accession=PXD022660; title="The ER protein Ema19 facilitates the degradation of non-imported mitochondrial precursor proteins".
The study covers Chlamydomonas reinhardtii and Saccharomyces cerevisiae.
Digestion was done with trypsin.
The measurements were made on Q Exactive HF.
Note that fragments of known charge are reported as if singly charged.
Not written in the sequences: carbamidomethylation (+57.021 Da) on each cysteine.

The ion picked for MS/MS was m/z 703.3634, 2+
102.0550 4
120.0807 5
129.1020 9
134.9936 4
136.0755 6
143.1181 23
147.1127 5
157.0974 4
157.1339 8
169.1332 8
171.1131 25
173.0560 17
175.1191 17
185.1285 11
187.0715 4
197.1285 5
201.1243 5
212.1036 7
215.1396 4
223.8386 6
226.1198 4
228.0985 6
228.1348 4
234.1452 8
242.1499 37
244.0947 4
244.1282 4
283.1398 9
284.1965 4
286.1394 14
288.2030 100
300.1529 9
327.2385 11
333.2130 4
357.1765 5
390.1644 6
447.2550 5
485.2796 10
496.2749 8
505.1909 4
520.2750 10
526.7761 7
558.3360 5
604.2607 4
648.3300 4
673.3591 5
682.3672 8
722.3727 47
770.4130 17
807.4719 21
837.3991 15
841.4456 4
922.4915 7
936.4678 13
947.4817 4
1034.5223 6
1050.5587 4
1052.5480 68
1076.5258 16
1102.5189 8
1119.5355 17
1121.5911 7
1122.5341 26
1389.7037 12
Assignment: GLLGEVDPEYVSK
Posterior probability: 99%
Next best: none found
PTMs: none; Elemental formula: C63H100N14O22; Calculated mass: 1404.7137 Da; Mass error: -1.0 ppm; Matched intensity: 30%; Bond coverage: 9 of 12; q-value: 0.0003; Taxon: Saccharomyces cerevisiae; Precursor neutral mass: 1404.712 Da; Residues whose order the peaks leave open: G1-L2, G4-E5, P8-E9
Matched peaks: 147.1127 is y1, 234.1452 is y2, 333.2130 is y3, 496.2749 is y4, 722.3727 is y6, 837.3991 is y7, 936.4678 is y8, 1122.5341 is y10, 171.1131 is b2, 284.1965 is b3, 129.1020 is y1-H2O, 143.1181 is a2, 286.1394 is int. GEV, 300.1529 is int. LGE, 390.1644 is int. PEY, 505.1909 is int. DPEY, 102.0550 is immonium E, 136.0755 is immonium Y